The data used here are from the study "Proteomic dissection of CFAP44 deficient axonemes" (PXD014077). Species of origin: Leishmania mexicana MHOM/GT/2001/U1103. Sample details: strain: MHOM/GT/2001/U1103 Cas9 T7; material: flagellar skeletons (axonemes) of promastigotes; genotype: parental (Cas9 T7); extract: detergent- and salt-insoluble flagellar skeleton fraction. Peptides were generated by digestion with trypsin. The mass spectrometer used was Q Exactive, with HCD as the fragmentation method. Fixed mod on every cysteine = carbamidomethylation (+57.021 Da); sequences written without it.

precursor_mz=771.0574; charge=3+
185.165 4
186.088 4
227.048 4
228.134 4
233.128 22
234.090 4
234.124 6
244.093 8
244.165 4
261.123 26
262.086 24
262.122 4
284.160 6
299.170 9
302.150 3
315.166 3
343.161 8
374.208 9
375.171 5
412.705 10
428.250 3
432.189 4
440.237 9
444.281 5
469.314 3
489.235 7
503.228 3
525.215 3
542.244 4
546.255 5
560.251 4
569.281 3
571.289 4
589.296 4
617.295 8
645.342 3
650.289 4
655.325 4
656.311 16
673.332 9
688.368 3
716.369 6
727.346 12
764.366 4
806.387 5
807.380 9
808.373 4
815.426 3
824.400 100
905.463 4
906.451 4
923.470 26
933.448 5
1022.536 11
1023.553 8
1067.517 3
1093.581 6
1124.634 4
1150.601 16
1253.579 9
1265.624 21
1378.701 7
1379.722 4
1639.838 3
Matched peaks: 440.237 y3 +QHR; 569.281 y4 +E; 656.311 y5 +S; 727.346 y6 +A; 824.400 y7 +P; 412.705 y7^2; 923.470 y8 +V; 1022.536 y9 +V; 1093.581 y10 +A; 1150.601 y11 +G; 1265.624 y12 +N(deam); 1378.701 y13 +L; 262.086 b2 +TC; 375.171 b3 +L; 503.228 b4 +Q; 560.251 b5 +G; 673.332 b6 +L; 933.448 b8 +PY; 806.387 y7-H2O; 807.380 y7-NH3; 905.463 y8-H2O; 906.451 y8-NH3; 542.244 b5-H2O; 655.325 b6-H2O; 234.090 a2; 645.342 a6; 186.088 internal-QG; 228.134 internal-GAV; 233.128 internal-PY-CO; 244.093 internal-N(deam)GA; 261.123 internal-PY; 299.170 internal-LQG; 343.161 internal-N(deam)GAV; 374.208 internal-LPY; 489.235 internal-PYLN(deam); 546.255 internal-PYLN(deam)G; 617.295 internal-PYLN(deam)GA; 650.289 internal-PASEQH
Leading candidate: TCLQGLPYLN(deam)GAVVPASEQHR
How sure: high
PTMs: deamidation on N10 | Calculated mass: 2310.1427 Da | Error: +3.3 ppm | Cleavages seen: 16 of 20 | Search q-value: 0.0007 | Taxon: Leishmania mexicana | Neutral mass: 2310.150 Da